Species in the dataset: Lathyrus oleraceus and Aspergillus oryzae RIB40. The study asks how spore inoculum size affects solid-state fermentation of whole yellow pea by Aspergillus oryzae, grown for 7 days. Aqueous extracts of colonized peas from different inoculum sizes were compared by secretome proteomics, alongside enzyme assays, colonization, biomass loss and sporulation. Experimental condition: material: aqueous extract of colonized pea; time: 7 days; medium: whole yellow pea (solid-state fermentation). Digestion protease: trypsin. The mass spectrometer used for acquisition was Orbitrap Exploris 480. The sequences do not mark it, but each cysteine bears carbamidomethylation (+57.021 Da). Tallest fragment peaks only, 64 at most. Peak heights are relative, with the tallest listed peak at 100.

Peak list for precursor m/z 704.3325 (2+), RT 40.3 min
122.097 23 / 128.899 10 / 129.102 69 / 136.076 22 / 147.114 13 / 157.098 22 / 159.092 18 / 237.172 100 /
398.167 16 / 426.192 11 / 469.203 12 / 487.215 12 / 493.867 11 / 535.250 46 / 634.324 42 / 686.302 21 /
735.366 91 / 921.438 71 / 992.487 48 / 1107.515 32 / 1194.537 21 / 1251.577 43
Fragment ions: [(535.250, "y5"), (634.324, "y6 +V"), (735.366, "y7 +T"), (921.438, "y8 +W"), (992.487, "y9 +A"), (1107.515, "y10 +D"), (1194.537, "y11 +S"), (1251.577, "y12 +G"), (157.098, "b2 +GV"), (487.215, "b6"), (398.167, "b5-18"), (469.203, "b6-18"), (129.102, "a2"), (159.092, "imm(W)")]
Sequences that fit:
1) GVGSDAWTVSESGR, 90%
Calculated mass: 1406.6426 Da
Backbone bonds with an ion: 8 of 13
Organism: Aspergillus oryzae
Stretches of unproven order: G1-V2, S10-R14